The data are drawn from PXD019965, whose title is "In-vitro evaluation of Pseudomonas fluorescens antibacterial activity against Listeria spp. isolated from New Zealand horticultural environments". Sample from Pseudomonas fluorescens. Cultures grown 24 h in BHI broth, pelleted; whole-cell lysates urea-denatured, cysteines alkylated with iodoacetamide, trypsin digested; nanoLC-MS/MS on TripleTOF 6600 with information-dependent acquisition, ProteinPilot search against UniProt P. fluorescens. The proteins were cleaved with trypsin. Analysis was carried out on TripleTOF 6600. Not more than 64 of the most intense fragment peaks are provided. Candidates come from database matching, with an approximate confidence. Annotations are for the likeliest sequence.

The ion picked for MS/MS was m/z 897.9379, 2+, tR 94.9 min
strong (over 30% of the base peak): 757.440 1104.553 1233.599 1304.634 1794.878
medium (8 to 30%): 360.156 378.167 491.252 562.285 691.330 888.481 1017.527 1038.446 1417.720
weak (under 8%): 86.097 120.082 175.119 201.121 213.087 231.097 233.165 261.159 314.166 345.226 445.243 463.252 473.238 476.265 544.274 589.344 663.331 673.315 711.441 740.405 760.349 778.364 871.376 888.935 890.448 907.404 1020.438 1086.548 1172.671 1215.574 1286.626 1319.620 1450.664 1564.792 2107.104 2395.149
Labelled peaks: 175.119 [y1 +R] | 345.226 [y3 +GL] | 476.265 [y4 +M] | 589.344 [y5 +L] | 757.440 [y7 +PA] | 888.481 [y8 +M] | 1017.527 [y9 +E] | 1104.553 [y10 +S] | 1233.599 [y11 +E] | 1304.634 [y12 +A] | 1417.720 [y13 +I] | 1564.792 [y14 +F] | 231.097 [b2 +ET] | 378.167 [b3 +F] | 491.252 [b4 +I] | 562.285 [b5 +A] | 691.330 [b6 +E] | 778.364 [b7 +S] | 907.404 [b8 +E] | 1038.446 [b9 +M] | 1319.620 [b12 +PAL] | 1450.664 [b13 +M] | 1086.548 [y10-18] | 1286.626 [y12-18] | 213.087 [b2-18] | 360.156 [b3-18] | 473.238 [b4-18] | 544.274 [b5-18] | 673.315 [b6-18] | 760.349 [b7-18] | 1020.438 [b9-18] | 663.331 [a6] | 888.935 [p-18(2+)] | 1794.878 [p] | 233.165 [int FI-28] | 261.159 [int FI] | 86.097 [immonium L/I] | 120.082 [immonium F]
Likeliest peptide: ETFIAESEMPALMGLR (almost certain)
Molecular formula: C78H127N19O25S2; Monoisotopic mass: 1793.8692 Da; Mass error: -4.4 ppm; Explained intensity: 94%; Cleavages seen: 12 of 15; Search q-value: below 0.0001; Protein match: Adenosylhomocysteinase (ahcY, C3K3G6); Species: Pseudomonas fluorescens; Order not shown by the fragments: E1-T2, P10-A11, G14-L15